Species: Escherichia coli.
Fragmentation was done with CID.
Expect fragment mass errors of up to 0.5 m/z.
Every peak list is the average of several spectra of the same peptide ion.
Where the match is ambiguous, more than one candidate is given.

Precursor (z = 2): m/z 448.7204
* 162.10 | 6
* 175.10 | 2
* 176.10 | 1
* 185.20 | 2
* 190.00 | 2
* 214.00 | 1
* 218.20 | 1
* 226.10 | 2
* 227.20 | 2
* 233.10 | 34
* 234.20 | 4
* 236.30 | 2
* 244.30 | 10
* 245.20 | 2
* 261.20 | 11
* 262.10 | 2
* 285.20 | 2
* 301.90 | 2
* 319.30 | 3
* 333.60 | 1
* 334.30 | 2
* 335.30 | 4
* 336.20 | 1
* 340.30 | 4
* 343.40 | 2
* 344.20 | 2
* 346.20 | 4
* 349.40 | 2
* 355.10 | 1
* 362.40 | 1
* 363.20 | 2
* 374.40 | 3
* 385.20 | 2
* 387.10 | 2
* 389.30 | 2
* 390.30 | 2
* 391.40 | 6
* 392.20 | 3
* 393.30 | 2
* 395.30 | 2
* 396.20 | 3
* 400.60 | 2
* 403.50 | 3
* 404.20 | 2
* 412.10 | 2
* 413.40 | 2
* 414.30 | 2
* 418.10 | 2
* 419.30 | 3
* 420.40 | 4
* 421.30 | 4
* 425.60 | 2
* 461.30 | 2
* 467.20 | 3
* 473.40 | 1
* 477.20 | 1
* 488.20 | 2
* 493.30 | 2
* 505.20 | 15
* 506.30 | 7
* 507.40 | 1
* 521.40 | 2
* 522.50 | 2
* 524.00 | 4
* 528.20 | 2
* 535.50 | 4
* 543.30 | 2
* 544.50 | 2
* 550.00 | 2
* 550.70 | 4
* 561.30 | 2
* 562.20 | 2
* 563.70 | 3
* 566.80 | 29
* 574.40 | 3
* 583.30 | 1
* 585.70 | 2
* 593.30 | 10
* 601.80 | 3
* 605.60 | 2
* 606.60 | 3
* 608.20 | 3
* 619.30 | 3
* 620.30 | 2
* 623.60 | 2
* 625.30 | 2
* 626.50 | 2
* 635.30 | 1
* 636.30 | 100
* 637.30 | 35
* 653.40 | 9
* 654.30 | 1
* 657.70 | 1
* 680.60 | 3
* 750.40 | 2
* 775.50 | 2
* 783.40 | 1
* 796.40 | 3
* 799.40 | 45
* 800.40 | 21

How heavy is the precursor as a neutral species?
895.426 Da. Working: subtract the proton mass 1.00728 from the m/z, then multiply by 2.

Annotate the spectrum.
244.30 = y2 +PK | 391.40 = y3 +F | 505.20 = y4 +N | 636.30 = y5 +M | 799.40 = y6 +Y | 261.20 = b2 +PY | 653.40 = b5 +MNF | 750.40 = b6 +P | 233.10 = a2 | 637.30 = y5 iso1 | 654.30 = b5 iso1 | 800.40 = y6 iso1

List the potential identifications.
PYMNFPK (confidence 99%)

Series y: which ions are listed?
y2, y3, y4, y5 and y6.

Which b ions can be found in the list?
b2, b5 and b6.

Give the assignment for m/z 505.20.
At m/z 505.20: y4, corresponding to the last 4 residues (NFPK), charge 1+.